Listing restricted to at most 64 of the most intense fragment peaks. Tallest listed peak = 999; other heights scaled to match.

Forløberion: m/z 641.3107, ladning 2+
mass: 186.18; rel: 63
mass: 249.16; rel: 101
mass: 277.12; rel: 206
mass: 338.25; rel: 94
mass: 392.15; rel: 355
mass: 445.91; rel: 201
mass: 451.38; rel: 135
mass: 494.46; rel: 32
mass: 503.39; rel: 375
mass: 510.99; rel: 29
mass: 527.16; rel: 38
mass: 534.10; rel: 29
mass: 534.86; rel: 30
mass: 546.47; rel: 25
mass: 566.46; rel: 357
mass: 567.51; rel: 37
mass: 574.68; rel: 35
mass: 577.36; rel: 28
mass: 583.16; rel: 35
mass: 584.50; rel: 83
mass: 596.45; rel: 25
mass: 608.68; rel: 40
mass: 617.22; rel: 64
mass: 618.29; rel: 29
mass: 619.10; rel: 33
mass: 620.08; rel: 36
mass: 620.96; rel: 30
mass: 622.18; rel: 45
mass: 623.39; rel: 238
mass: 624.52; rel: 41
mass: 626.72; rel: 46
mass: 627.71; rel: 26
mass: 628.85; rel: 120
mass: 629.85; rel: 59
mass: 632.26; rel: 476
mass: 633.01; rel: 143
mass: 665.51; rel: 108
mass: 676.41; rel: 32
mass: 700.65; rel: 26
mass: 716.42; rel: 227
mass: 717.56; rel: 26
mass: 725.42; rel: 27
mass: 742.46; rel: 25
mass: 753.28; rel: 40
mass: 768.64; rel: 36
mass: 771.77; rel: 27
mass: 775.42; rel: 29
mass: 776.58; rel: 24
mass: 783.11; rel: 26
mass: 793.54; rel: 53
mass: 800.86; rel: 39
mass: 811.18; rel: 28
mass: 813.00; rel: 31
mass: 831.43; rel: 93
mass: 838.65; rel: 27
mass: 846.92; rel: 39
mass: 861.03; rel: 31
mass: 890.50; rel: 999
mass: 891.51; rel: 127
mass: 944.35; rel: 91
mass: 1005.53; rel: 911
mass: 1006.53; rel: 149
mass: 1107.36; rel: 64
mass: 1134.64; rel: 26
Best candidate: FEDPQVDLYR, 0.99
Mods: none
Theoretical neutral mass: 1280.6037 Da
Intensity explained: 74%
Backbone bonds with an ion: 8 of 9
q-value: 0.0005
Observed mass: 1280.607 Da
Residues whose order the peaks leave open: Y9-R10
Annotated peaks: [(249.16, "a2"), (277.12, "b2"), (338.25, "y2"), (392.15, "b3"), (445.91, "y7++"), (451.38, "y3"), (503.39, "y8++"), (566.46, "y4"), (567.51, "y4 iso1"), (617.22, "b5"), (618.29, "b5 iso1"), (632.26, "precursor-H2O++"), (665.51, "y5"), (716.42, "b6"), (717.56, "b6 iso1"), (775.42, "y6-H2O"), (793.54, "y6"), (831.43, "b7"), (890.50, "y7"), (891.51, "y7 iso1"), (944.35, "b8"), (1005.53, "y8"), (1006.53, "y8 iso1"), (1134.64, "y9")]

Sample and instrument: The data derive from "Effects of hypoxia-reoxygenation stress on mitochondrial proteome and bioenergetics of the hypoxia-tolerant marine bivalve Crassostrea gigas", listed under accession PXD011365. The biological material was derived from Magallana gigas. Conditions of this sample: material: gill mitochondria. The proteins were cleaved with trypsin. Fragment ions were generated by CID. MS2 resolution: low (0.5 m/z tolerance).